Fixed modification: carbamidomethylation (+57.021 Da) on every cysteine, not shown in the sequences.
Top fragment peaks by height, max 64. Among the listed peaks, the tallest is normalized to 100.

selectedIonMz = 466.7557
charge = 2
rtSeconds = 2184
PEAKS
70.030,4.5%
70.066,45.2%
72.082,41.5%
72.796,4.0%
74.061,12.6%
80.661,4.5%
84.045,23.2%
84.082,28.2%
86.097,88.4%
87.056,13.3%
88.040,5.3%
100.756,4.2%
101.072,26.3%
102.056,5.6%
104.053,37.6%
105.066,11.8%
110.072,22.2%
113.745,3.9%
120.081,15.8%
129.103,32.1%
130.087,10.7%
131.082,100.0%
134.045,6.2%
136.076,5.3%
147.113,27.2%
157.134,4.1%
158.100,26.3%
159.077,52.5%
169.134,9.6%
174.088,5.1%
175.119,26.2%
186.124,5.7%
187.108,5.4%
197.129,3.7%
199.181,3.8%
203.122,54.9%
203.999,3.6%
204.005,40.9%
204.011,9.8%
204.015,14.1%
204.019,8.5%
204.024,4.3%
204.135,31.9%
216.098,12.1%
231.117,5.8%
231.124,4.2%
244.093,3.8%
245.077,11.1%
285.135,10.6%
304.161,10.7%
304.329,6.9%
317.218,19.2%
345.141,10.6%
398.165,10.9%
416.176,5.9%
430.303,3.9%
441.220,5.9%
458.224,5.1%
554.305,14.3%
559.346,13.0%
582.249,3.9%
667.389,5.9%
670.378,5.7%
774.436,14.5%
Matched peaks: [(147.113, "y1 +K"), (204.135, "y2 +G"), (317.218, "y3 +L"), (430.303, "y4 +I"), (559.346, "y5 +E"), (774.436, "y7 +SQ"), (159.077, "b2 +SA"), (129.103, "y1-H2O"), (130.087, "y1-NH3"), (186.124, "y2-H2O"), (187.108, "y2-NH3"), (670.378, "y6-NH3"), (131.082, "a2"), (345.141, "internal-SQE"), (416.176, "internal-ASQE"), (458.224, "internal-SQEI"), (84.045, "imm E-H2O"), (84.082, "imm K-NH3"), (86.097, "imm L/I"), (101.072, "imm Q"), (102.056, "imm E")]
Best match: SASQEILGK
Confidence: almost certain
Modified residues: none | Monoisotopic mass: 931.4975 Da | Mass error: -0.7 ppm | Matched intensity: 48% | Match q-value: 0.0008 | Stretches of unproven order: S1-A2, S3-Q4

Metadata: For digestion, trypsin was used. Instrument used: Q Exactive.